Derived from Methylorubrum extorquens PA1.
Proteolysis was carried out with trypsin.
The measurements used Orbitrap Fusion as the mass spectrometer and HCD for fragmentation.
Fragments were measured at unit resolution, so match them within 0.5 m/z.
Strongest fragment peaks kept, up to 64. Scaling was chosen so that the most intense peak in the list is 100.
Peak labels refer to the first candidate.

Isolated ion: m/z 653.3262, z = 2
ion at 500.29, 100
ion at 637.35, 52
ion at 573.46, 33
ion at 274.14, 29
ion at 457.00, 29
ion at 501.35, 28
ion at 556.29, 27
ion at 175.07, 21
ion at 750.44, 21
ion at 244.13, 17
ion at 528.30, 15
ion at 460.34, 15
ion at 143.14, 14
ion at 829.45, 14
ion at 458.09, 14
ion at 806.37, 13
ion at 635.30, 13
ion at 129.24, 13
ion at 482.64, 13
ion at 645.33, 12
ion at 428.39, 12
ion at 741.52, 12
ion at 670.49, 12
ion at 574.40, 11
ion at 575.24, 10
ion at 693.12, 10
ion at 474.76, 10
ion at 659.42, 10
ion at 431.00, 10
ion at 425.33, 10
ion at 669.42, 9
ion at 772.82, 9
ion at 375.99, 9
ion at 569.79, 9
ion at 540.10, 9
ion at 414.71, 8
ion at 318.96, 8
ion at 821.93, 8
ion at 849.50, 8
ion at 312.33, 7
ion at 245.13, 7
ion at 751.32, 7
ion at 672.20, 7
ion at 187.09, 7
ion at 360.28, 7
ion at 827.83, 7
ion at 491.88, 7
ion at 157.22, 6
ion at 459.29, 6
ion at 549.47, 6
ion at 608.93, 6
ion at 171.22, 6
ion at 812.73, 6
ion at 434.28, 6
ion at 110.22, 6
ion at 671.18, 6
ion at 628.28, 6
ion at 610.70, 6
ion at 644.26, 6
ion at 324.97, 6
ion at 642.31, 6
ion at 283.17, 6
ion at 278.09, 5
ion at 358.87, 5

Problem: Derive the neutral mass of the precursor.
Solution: The expression (m/z − 1.00728) × 2 evaluates to 1304.638 Da.

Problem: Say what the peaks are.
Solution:
ion	m/z
y1 +R	175.07
y2 +V	274.14
y4 +PE	500.29
y5 +H	637.35
y6 +L	750.44
y6^2	375.99
y7 +V	849.50
y7^2	425.33
b5	556.29
b6 +L	669.42
b7 +H	806.37
Imm-H	110.22
y4 M+1	501.35
y6 M+1	751.32

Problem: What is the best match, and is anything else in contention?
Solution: [-17.0265]-QTEDVLHPEVR (99%)

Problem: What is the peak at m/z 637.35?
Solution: The m/z 637.35 peak is y5, meaning the last 5 residues (HPEVR), charge 1+.